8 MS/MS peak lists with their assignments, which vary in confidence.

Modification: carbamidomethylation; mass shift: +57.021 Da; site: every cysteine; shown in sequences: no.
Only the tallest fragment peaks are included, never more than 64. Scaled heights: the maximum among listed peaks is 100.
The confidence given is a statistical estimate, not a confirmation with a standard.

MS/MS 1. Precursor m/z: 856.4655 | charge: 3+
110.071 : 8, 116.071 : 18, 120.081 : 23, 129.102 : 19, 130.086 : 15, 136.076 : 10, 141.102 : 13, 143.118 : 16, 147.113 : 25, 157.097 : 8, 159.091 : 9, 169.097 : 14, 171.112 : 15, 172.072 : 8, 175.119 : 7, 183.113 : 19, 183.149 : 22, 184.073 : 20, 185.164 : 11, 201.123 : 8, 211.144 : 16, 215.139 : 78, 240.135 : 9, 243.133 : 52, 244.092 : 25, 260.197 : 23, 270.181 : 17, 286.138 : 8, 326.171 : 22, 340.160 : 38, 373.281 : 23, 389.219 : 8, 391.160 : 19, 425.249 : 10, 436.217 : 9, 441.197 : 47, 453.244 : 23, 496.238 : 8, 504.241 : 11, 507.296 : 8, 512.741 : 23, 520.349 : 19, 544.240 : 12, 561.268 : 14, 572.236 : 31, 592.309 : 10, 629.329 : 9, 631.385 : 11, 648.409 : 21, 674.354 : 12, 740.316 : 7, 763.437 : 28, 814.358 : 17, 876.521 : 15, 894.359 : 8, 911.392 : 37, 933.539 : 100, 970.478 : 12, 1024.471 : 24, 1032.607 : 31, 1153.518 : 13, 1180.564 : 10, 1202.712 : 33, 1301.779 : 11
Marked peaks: no ion series assigned
Suggested sequence: unidentified
Precursor neutral mass: 2566.375 Da

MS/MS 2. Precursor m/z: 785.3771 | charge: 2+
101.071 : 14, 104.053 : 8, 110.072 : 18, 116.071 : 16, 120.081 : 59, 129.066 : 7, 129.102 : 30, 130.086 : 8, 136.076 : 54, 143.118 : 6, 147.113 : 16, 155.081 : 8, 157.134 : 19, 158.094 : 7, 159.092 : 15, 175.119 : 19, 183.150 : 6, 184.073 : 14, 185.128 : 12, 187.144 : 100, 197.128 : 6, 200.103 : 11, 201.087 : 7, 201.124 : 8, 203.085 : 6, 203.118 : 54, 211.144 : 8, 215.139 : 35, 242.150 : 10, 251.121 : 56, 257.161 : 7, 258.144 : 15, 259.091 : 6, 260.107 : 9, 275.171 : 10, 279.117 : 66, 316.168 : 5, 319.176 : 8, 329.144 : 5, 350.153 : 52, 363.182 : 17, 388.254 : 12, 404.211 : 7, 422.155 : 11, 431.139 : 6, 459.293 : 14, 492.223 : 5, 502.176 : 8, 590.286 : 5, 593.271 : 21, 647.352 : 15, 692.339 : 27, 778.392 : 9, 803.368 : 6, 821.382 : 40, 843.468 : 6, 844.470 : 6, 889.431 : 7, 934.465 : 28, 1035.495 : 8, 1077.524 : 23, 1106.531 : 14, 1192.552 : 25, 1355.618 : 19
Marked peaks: 175.119 y1, 363.182 y3, 492.223 y4, 593.271 y5, 692.339 y6, 821.382 y7, 934.465 y8, 1077.524 y9, 1192.552 y10, 1355.618 y11, 215.139 b2, 158.094 y1-NH3, 803.368 y7-H2O, 197.128 b2-H2O, 187.144 a2, 422.155 YDE(me) internal, 104.053 immonium M, 136.076 immonium Y
Suggested sequence: TLYDE(me)LEVTEGMR
P(correct): 0.90
Alternatives: none
Formula: C67H108N16O25S | Monoisotopic mass: 1568.7392 Da | Precursor mass error: +0.3 ppm | Precursor neutral mass: 1568.740 Da | Order not shown by the fragments: T1-L2, G11-M12

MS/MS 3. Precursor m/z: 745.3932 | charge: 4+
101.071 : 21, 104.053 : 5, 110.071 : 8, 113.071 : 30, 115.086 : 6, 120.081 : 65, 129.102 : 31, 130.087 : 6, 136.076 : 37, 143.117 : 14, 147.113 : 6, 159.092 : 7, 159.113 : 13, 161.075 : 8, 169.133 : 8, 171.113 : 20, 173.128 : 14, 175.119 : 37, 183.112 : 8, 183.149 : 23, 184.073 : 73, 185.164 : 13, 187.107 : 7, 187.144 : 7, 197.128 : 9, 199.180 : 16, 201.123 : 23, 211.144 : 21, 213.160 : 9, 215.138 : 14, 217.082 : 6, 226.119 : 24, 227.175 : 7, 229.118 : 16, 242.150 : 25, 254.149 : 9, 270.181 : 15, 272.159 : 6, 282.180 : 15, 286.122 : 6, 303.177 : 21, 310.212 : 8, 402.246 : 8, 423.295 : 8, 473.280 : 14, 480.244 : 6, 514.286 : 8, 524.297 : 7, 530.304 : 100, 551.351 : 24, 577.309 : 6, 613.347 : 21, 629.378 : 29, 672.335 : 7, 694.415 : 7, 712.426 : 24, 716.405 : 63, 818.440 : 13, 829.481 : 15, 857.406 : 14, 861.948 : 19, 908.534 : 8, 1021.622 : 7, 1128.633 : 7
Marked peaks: 175.119 y1, 303.177 y3, 402.246 y4, 473.280 y5, 530.304 y6, 629.378 y7, 716.405 y8, 829.481 y9, 1128.633 y12, 286.122 b3, 161.075 a2, 254.149 LAS-H2O internal, 272.159 LAS internal, 282.180 PLA internal, 672.335 PQFLAD internal, 101.071 immonium Q, 104.053 immonium M, 120.081 immonium F
Suggested sequence: GMPLASEM(ox)LDTISPQFLADLLSVGAVGAR as its M+3 isotope
P(correct): 0.80
Alternatives: GM(ox)PLASEMLDTISPQFLADLLSVGAVGAR as its M+3 isotope - 0.10
The fragments leave the site open.
Precursor neutral mass: 2977.544 Da (M+3 peak)

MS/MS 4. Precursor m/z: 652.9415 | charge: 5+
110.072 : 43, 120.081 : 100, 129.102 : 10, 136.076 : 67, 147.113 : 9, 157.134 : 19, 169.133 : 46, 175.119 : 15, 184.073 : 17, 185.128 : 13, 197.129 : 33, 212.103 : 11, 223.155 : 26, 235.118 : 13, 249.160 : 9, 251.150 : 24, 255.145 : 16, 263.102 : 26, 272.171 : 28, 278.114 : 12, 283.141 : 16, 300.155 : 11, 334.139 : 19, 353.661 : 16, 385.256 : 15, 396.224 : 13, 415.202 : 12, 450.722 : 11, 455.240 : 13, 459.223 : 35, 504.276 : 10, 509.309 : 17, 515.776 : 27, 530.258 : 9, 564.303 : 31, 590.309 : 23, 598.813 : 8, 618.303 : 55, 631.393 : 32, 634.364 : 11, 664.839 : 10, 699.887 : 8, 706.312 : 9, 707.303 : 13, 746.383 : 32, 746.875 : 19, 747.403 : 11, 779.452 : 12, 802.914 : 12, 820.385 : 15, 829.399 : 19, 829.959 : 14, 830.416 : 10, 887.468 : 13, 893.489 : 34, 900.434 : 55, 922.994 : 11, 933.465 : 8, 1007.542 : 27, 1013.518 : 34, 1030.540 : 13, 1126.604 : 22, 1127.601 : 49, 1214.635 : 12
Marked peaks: 175.119 y1, 272.171 y2, 385.256 y3, 631.393 y5, 893.489 y7, 1030.540 y8, 515.776 y8^2+, 1127.601 y9, 564.303 y9^2+, 1214.635 y10, 664.839 y11^2+, 802.914 y13^2+, 251.150 b2, 455.240 b4, 618.303 b5, 829.399 b8, 415.202 b8^2+, 900.434 b9, 450.722 b9^2+, 1013.518 b10, 1126.604 b11, 255.145 y2-NH3, 598.813 y10-H2O^2+, 223.155 a2, 590.309 a5, 157.134 AI-CO internal, 169.133 PV-CO internal, 185.128 AI internal, 197.129 PV internal, 212.103 PGG internal, 235.118 PH internal, 263.102 FD internal, 278.114 YN internal, 283.141 PGGA internal, 300.155 DAI internal, 334.139 FDA internal, 396.224 PGGAI internal, 459.223 PVFD internal, 509.309 PGGAIL internal, 530.258 PVFDA internal, 110.072 immonium H, 120.081 immonium F, 136.076 immonium Y
Suggested sequence: HIFGYPGGAILPVFDAIYNSPHFDFVLPR as its M+1 isotope
P(correct): 0.99
Alternatives: none
Formula: C159H223N37O38 | Monoisotopic mass: 3258.6655 Da | Precursor neutral mass: 3259.671 Da (M+1 peak) | Order not shown by the fragments: H1-I2, F3-G4, P6-G8, P12-A16, I17-Y18, F23-D24, F25-V26

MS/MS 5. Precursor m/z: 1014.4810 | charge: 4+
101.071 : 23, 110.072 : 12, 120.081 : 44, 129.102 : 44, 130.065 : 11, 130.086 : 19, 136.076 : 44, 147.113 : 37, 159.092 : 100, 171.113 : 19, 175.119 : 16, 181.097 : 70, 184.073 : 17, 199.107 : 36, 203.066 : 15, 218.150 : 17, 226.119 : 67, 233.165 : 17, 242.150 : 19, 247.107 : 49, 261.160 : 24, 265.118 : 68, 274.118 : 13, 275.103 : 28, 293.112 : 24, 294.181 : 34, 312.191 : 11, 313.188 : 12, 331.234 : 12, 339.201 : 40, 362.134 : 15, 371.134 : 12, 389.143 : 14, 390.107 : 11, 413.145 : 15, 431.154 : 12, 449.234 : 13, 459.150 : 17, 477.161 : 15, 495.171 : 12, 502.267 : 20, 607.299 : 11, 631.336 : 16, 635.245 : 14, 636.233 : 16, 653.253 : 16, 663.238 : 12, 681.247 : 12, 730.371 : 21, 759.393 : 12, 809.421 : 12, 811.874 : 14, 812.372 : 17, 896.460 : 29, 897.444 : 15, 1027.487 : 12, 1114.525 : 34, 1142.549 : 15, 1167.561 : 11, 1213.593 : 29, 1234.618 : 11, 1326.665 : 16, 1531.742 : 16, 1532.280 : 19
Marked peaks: 147.113 y1, 218.150 y2, 331.234 y3, 631.336 y6, 759.393 y7, 896.460 y8, 1027.487 y9, 1114.525 y10, 1213.593 y11, 607.299 y11^2+, 1326.665 y12, 1531.742 y27^2+, 293.112 b2, 495.171 b4, 681.247 b5, 129.102 y1-H2O, 130.086 y1-NH3, 275.103 b2-H2O, 362.134 b3-H2O, 477.161 b4-H2O, 663.238 b5-H2O, 265.118 a2, 653.253 a5, 171.113 PT-CO internal, 181.097 PT-H2O internal, 199.107 PT internal, 203.066 SD internal, 294.181 PTI-H2O internal, 312.191 PTI internal, 371.134 SDW-H2O internal, 389.143 SDW internal, 390.107 GGCD internal, 101.071 immonium Q, 110.072 immonium H, 120.081 immonium F, 136.076 immonium Y, 159.092 immonium W
Suggested sequence: EYSDWPTIPQ(deam)LYIDKEFVGGCDIIVSMHQNGELAK as its M+1 isotope
P(correct): 0.70
Alternatives: EYSDWPTIPQLYIDKEFVGGCDIIVSMHQNGELAK as its M+2 isotope - 0.20
The extra dalton could be deamidation or an isotope peak.
Precursor neutral mass: 4053.895 Da (M+1 peak)

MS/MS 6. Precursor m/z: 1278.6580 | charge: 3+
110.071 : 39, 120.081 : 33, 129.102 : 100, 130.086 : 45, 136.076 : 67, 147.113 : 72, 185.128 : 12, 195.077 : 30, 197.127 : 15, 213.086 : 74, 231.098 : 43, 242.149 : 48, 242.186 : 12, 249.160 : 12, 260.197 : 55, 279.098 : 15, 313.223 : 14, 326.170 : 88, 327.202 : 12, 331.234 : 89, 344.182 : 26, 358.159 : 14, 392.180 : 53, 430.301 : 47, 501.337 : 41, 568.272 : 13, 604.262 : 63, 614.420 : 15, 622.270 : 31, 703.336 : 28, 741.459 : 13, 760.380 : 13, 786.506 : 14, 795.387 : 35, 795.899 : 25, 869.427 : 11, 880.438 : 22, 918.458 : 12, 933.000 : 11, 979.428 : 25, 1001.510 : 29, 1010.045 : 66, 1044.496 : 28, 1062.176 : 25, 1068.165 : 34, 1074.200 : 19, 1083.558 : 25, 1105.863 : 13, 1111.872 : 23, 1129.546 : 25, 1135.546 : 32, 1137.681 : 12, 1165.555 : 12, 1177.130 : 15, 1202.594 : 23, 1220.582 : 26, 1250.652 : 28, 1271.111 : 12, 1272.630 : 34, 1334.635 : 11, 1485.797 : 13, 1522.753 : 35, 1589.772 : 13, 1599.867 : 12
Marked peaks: 147.113 y1, 260.197 y2, 331.234 y3, 430.301 y4, 501.337 y5, 614.420 y6, 786.506 y8, 1137.681 y11, 1599.867 y16, 933.000 y18^2+, 1010.045 y20^2+, 231.098 b2, 344.182 b3, 622.270 b5, 979.428 b8, 1220.582 b10, 1334.635 b11, 129.102 y1-H2O, 130.086 y1-NH3, 242.186 y2-H2O, 313.223 y3-H2O, 213.086 b2-H2O, 326.170 b3-H2O, 604.262 b5-H2O, 1202.594 b10-H2O, 1044.496 b18-H2O^2+, 1165.555 b21-H2O^2+, 1272.630 precursor-NH3^3+, 185.128 AL internal, 242.149 AVA internal, 279.098 YD internal, 358.159 DLE internal, 392.180 LYD internal, 110.071 immonium H, 120.081 immonium F, 136.076 immonium Y
Suggested sequence: ETLYDLEDKINFSVFPGHQGGPHNHTITALAVALK as its M+1 isotope
P(correct): 0.65
Alternatives: another sequence or form - 0.35
Precursor neutral mass: 3832.952 Da (M+1 peak)

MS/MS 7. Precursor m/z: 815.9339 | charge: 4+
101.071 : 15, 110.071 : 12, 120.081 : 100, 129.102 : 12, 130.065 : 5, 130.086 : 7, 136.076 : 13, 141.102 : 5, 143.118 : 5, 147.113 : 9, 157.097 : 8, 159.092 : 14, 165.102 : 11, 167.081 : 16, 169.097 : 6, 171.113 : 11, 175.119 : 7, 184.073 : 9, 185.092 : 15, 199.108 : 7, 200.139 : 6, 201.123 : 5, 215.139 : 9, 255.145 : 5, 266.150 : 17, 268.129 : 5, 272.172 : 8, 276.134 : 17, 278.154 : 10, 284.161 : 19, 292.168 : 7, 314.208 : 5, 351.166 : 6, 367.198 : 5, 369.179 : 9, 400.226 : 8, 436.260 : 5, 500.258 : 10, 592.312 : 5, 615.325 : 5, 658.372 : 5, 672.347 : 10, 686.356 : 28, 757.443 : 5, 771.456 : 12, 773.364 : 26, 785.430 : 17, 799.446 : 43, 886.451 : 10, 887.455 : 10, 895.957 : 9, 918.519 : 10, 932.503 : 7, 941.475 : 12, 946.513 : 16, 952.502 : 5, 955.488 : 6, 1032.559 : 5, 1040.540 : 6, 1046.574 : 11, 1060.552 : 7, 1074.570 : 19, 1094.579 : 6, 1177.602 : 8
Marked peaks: 147.113 y1, 278.154 y2, 592.312 y5, 941.475 y8, 1040.540 y9, 1177.602 y10, 895.957 y17^2+, 952.502 y18^2+, 615.325 b5, 686.356 b6, 799.446 b7, 400.226 b7^2+, 946.513 b8, 1074.570 b9, 129.102 y1-H2O, 130.086 y1-NH3, 918.519 a8, 1046.574 a9, 141.102 AP-CO internal, 143.118 LG-CO internal, 157.097 PS-CO internal, 167.081 PS-H2O internal, 169.097 AP internal, 171.113 LG internal, 185.092 PS internal, 201.123 VT internal, 266.150 PSV-H2O internal, 276.134 FQ internal, 284.161 PSV internal, 101.071 immonium Q, 110.071 immonium H, 120.081 immonium F
Suggested sequence: FRAPE(me)ALFQPSVLGLESGGIHVTTFNSIMK
P(correct): 0.20
Alternatives: FR(me)APEALFQPSVLGLESGGIHVTTFNSIMK - 0.15; another sequence or form - 0.65
The fragments leave the site open.
Precursor neutral mass: 3259.706 Da

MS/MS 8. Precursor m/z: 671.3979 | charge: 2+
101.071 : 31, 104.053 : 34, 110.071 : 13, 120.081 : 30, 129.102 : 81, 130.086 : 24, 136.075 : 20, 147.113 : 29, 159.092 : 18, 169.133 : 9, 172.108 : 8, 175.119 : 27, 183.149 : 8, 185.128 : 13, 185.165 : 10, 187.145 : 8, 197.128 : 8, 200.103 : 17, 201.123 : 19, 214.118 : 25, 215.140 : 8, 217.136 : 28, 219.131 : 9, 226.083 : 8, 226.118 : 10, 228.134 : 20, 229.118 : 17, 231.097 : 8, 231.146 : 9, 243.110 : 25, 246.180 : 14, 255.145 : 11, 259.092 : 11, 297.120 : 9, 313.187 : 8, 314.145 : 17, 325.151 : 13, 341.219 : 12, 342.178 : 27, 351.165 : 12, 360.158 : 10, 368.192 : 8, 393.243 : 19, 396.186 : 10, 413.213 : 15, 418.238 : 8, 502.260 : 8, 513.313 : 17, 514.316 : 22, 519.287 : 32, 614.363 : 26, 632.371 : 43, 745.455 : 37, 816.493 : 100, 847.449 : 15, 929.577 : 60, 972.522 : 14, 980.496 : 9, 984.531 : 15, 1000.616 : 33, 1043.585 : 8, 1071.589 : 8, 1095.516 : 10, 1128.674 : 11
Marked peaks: 418.238 y4, 519.287 y5, 632.371 y6, 745.455 y7, 816.493 y8, 929.577 y9, 1000.616 y10, 1128.674 y11, 214.118 b2, 342.178 b3, 413.213 b4, 172.108 y1-NH3, 502.260 y5-NH3, 614.363 y6-H2O, 325.151 b3-NH3, 396.186 b4-NH3, 313.187 QAI internal, 314.145 NQA internal, 101.071 immonium Q
Suggested sequence: VNQAIALLTTGAR(me)
P(correct): 0.65
Alternatives: another sequence or form - 0.35
Precursor neutral mass: 1340.781 Da

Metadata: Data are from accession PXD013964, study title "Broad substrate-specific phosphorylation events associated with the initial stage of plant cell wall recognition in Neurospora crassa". The sample material stems from Neurospora crassa. The sample: strain: FGSC 2489; genotype: wild type; medium: Vogel's salts, pre-grown on 2% sucrose; treatment: glucomannodextrins; dose: 2 mM; time: 2 minute. The protease here was trypsin. The data come from Q Exactive.